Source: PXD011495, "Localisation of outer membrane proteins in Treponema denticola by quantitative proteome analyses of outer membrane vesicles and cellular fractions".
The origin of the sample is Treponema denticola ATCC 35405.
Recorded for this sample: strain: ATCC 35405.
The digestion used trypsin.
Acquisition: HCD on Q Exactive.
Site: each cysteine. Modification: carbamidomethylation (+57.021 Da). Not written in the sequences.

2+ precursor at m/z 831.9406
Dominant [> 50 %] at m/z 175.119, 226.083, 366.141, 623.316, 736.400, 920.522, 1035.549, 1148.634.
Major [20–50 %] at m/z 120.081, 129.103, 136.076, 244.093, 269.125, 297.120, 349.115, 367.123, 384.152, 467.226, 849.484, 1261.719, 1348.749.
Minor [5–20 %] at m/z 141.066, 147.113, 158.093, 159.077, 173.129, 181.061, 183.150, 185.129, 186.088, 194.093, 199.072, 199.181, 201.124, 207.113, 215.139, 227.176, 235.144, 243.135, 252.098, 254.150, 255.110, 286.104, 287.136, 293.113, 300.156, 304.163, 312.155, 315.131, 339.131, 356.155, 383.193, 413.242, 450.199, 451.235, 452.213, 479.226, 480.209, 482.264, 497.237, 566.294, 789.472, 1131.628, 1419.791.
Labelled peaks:
ion	m/z
y1 +R	175.119
y2 +E	304.163
y3 +Y	467.226
y4 +V	566.294
y5 +G	623.316
y6 +L	736.400
y7 +L	849.484
y8 +A	920.522
y9 +D	1035.549
y10 +L	1148.634
y11 +L	1261.719
y12 +S	1348.749
y13 +A	1419.791
b2 +EN	244.093
b3 +A	315.131
y1-NH3	158.093
y3-NH3	450.199
b2-H2O	226.083
b3-H2O	297.120
b4-H2O	384.152
b5-H2O	497.237
a3	287.136
int(AS-H2O)	141.066
int(AS)	159.077
int(SL-CO)	173.129
int(AL)	185.129
int(NA)	186.088
int(LL-CO)	199.181
int(SL)	201.124
int(LL)	227.176
int(YE)	293.113
int(LDA)	300.156
int(LLDA)	413.242
imm. Y	136.076
Interpretation: ENASLLDALLGVYER
How sure: 99%
Modified residues: none
Formula: C73H119N19O25
Theoretical neutral mass: 1661.8625 Da
Mass error: +2.5 ppm
Share of listed intensity explained: 72%
Bonds covered: 13 of 14
Protein: Glucose-6-phosphate isomerase (pgi, Q73K18)
Protein positions: 312-326
Protein's organism: Treponema denticola
Stretches of unproven order: E1-N2